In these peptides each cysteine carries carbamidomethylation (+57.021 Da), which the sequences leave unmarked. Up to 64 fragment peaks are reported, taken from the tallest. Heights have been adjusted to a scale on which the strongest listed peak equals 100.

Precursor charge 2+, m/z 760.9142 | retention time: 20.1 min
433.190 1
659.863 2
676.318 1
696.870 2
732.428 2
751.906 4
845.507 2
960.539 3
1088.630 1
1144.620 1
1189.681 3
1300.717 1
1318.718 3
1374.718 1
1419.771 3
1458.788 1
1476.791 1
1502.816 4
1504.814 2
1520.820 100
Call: TTETKDINKLTEK 99%
Chemical formula: C64H113N17O25
Precursor error: +3.0 ppm
Bond coverage: 9 of 12
Stretches of unproven order: N8-L10, T11-E12
Assignments: 433.190 b4+ | 659.863 y11++ | 676.318 b6+ | 732.428 y6+ | 751.906 precursor-H2O++ | 845.507 y7+ | 960.539 y8+ | 1088.630 y9+ | 1144.620 b10+ | 1189.681 y10+ | 1300.717 y11-H2O+ | 1318.718 y11+ | 1374.718 b12+ | 1419.771 y12+ | 1520.820 precursor+

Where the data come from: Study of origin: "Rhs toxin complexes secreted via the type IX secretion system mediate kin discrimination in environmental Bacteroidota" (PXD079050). Sample origin: Chryseobacterium nematophagum. Recorded for this sample: material: culture supernatant (secreted proteins); genotype: wild type; time: overnight culture; extract: TCA precipitation. Digest: trypsin. Analysis was carried out on timsTOF HT.